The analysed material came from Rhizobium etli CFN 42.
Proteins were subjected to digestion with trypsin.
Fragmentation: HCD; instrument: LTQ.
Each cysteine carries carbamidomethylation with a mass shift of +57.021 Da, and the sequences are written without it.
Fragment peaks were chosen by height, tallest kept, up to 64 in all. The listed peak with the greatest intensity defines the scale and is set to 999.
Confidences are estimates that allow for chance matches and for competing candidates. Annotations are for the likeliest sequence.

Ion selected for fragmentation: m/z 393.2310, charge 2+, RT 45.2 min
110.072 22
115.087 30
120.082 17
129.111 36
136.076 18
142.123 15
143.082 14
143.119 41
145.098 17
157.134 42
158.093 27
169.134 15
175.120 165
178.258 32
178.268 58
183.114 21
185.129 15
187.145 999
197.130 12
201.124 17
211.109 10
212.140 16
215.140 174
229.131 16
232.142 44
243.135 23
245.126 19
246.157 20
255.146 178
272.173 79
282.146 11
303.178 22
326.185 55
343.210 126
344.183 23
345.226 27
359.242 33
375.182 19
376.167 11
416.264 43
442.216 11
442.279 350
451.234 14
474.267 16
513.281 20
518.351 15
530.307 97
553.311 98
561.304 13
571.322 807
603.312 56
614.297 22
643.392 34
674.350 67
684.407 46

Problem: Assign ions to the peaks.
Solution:
- y1 +R, 175.12
- y2 +P, 272.17
- y3 +A, 343.21
- y4 +V, 442.28
- y5 +E, 571.32
- y6 +L, 684.41
- b2 +TL, 215.14
- b3 +E, 344.18
- y1-NH3, 158.09
- y2-NH3, 255.15
- y3-NH3, 326.19
- y5-H2O, 553.31
- b2-H2O, 197.13
- a2, 187.15
- int LE, 243.14

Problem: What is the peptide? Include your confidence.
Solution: TLEVAPR
Chance of being right: 0.99